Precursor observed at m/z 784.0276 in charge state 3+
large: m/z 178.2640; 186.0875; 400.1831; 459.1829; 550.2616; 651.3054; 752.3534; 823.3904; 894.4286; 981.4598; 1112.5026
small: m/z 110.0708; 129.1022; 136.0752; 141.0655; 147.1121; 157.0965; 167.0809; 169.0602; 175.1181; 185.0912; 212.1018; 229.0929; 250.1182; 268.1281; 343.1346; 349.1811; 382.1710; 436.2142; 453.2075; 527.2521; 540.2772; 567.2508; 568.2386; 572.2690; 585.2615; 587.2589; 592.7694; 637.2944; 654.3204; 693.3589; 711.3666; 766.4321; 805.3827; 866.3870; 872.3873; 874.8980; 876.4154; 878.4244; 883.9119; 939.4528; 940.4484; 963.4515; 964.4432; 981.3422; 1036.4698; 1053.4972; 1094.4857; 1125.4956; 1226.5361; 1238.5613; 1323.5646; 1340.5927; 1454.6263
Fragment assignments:
internal PS-CO	157.0965
internal PS-H2O	167.0809
b2-NH3	169.0602
y1	175.1181
internal PS	185.0912
b2	186.0875
internal NP	212.1018
internal NN	229.0929
internal NNN	343.1346
y3	349.1811
internal NPST	400.1831
y4	436.2142
b5-H2O	453.2075
internal PTLNN	540.2772
y5	550.2616
b6-H2O	567.2508
b6-NH3	568.2386
b6	585.2615
y6	651.3054
internal PTLNNN	654.3204
y7	752.3534
y8-H2O	805.3827
y8	823.3904
y17-NH3++	874.8980
y9-H2O	876.4154
b9-H2O	878.4244
y9	894.4286
y10-H2O	963.4515
y10-NH3	964.4432
y10	981.4598
y11-H2O	1094.4857
y11	1112.5026
y12	1226.5361
b12	1238.5613
y13-NH3	1323.5646
y13	1340.5927
y14	1454.6263
Suggested sequence: ANPSTNPTLNNNMSAATTNSSSR 99%
Modifications: none | Chemical formula: C91H152N32O39S | Calculated mass: 2349.0615 Da | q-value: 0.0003 | From protein: Heme-responsive zinc finger transcription factor HAP1 (HAP1, P0CE41) | Protein's organism: Saccharomyces cerevisiae | Measured neutral mass: 2349.061 Da | Stretches of unproven order: A1-N2, P3-N6, P7-L9

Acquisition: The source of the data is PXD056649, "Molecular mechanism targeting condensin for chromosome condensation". The sample was taken from Saccharomyces cerevisiae. Conditions of this sample: material: recombinant full-length Sgo1 with condensin holo-complex; treatment: BS3 crosslinking; extract: gel band, GluC then trypsin digest. Protein digestion was performed with trypsin. The data come from Orbitrap Fusion Lumos.